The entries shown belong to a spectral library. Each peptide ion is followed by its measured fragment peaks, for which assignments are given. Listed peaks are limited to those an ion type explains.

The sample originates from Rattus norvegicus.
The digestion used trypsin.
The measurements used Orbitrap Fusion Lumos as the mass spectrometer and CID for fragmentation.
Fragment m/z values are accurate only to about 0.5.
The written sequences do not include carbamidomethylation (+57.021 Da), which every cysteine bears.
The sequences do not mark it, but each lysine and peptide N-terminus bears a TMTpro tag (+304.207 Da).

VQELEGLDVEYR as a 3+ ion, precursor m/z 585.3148
338.28  341 = y2
404.31  94 = b1
467.30  419 = y3
468.26  96 = y3 isotope
480.79  724 = b6(2+)
490.78  91 = y8(2+)
528.47  78 = b7-H2O(2+)
532.40  119 = b2
537.52  1000 = b7(2+)
547.23  77 = y9(2+)
566.39  435 = y4
595.03  185 = b8(2+)
643.36  86 = b3-H2O
644.58  655 = b9(2+)
661.42  627 = b3
662.44  119 = b3 isotope
681.35  859 = y5
682.35  241 = y5 isotope
709.08  423 = b10(2+)
774.49  208 = b4
790.40  78 = b11(2+)
794.44  177 = y6
795.42  81 = y6 isotope
851.45  623 = y7
852.48  259 = y7 isotope
903.52  110 = b5
960.53  304 = b6
961.50  105 = b6 isotope
980.50  193 = y8
981.50  88 = y8 isotope
Estimated confidence: firm

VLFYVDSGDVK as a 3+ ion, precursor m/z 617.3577
404.30  37 = b1
405.34  38 = y5(2+)
451.38  1000 = y1
452.34  153 = y1 isotope
463.90  75 = b5(2+)
489.35  238 = a2
521.43  44 = b6(2+)
532.37  29 = y2-H2O
550.45  146 = y2
551.49  47 = y2 isotope
564.94  145 = b7(2+)
584.48  147 = b8-H2O(2+)
650.98  265 = b9(2+)
664.47  103 = b3
665.45  101 = y3
700.36  578 = b10(2+)
722.48  48 = y4
827.49  97 = b4
828.49  31 = b4 isotope
926.59  144 = b5
927.59  49 = b5 isotope
1041.69  44 = b6
1300.69  46 = b9
Estimated confidence: firm

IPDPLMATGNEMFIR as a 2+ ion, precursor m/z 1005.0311
390.35  165 = a1
417.29  19 = y3-H2O
418.36  515 = b1
419.40  32 = b1 isotope
566.35  27 = y4
630.42  524 = b3
631.41  68 = b3 isotope
840.55  35 = b5
866.44  42 = y7
867.48  16 = y7 isotope
967.50  41 = y8
968.60  27 = y8 isotope
971.58  45 = b6
996.21  46 = precursor-H2O(2+)
1038.57  74 = y9
1039.55  27 = y9 isotope
1042.59  24 = b7
1143.67  21 = b8
1169.55  77 = y10
1170.57  31 = y10 isotope
1379.69  1000 = y12
1380.71  345 = y12 isotope
1443.72  26 = b11
1591.78  807 = y14
1592.80  345 = y14 isotope
Estimated confidence: firm

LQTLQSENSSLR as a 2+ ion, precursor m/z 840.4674
390.41  159 = a1
418.29  411 = b1
546.38  369 = b2
576.36  294 = y5
647.44  208 = b3
760.53  358 = b4
792.41  295 = y7
831.68  1000 = precursor-H2O(2+)
888.60  320 = b5
920.46  292 = y8
1033.56  224 = y9
1104.66  239 = b7
1134.60  391 = y10
1135.54  134 = y10 isotope
1218.66  119 = b8
1245.64  206 = y11-NH3
1262.68  625 = y11
1263.65  219 = y11 isotope
1505.87  138 = b11
Estimated confidence: firm